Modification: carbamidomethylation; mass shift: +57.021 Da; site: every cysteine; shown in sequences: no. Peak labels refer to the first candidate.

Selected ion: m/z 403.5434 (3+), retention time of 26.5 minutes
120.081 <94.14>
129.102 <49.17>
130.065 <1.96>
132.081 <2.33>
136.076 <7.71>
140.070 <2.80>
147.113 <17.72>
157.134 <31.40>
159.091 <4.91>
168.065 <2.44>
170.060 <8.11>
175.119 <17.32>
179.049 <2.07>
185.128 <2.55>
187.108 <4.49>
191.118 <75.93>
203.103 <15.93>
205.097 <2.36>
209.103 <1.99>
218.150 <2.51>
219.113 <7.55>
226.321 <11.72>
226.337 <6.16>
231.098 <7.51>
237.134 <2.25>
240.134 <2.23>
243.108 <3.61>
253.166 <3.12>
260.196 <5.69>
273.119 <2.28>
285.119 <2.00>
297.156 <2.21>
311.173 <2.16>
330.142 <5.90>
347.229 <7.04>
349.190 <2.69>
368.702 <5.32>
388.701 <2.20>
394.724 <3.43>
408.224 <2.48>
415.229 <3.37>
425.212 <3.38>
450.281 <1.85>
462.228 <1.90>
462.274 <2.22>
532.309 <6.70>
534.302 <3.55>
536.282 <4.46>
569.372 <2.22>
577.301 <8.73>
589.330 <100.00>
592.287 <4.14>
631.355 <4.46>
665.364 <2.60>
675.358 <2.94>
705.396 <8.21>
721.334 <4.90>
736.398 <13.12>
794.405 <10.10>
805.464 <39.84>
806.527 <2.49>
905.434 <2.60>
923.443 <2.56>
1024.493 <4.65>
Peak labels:
ion	m/z
y1 +K	147.11
y3 +NF	408.22
y5 +EK	665.36
y6 +E	794.41
y7 +E	923.44
y7^2+	462.23
y8 +T	1024.49
b2 +AI	185.13
y1-H2O	129.10
y6-H2O^2+	388.70
y7-H2O	905.43
a2	157.13
F immonium	120.08
Top hit: AITEEEKNFK (high, 99%)
Modifications: none | Calculated mass: 1207.6085 Da | Mass error: -0.1 ppm | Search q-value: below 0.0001
Likely co-fragmented peptide: AFGGQSLK/2 at m/z 404.22, with b2 219.11, y2 260.20, y3 347.23, y5 532.31, y6 589.33, y7 736.40

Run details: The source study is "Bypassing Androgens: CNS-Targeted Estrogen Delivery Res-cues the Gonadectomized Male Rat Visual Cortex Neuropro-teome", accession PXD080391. Sample organism: Rattus norvegicus. Experimental condition: strain: Brown Norway; material: visual cortex; treatment: orchiectomy. The peptides result from digestion with trypsin. Acquisition instrument: Orbitrap Exploris 480.